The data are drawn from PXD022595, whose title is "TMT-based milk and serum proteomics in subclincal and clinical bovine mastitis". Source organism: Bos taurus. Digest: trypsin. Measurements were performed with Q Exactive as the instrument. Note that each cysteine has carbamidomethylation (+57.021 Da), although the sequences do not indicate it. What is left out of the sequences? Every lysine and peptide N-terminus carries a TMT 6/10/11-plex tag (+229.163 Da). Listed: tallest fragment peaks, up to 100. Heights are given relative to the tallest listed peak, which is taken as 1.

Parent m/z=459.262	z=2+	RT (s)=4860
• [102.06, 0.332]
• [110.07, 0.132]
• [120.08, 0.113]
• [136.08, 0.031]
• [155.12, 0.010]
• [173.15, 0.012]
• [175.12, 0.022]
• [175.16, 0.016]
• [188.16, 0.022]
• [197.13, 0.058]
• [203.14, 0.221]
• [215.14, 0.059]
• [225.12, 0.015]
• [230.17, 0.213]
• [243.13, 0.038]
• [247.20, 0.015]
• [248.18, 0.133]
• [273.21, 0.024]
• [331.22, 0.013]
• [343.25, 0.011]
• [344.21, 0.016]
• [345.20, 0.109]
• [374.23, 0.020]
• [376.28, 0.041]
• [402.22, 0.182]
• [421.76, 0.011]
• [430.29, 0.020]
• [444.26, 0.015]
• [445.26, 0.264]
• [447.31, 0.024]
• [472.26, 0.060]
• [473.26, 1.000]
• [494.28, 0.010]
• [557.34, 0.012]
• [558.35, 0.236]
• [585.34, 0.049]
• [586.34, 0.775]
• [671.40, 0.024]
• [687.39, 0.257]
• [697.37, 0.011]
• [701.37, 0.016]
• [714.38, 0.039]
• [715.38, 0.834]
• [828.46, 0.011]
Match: DGALELA [0.98]
Elemental formula: C37[13C]4H69N8[15N]O14; Explained intensity: 83%; Backbone bonds with an ion: 6 of 6; Measured neutral mass: 916.509 Da; Cleavage: one end was not made by the enzyme; Order taken from the database: none
Identified fragments: 473.26 b3; 715.38 b5; 586.34 b4; 102.06 immonium E; 445.26 y4; 687.39 a5; 558.35 a4; 203.14 y2; 230.17 intact tag; 402.22 b2; 345.20 b1; 215.14 internal-LE-CO; 243.13 internal-LE; 374.23 a2; 225.12 internal-LE-H2O; 697.37 b5-H2O; 828.46 b6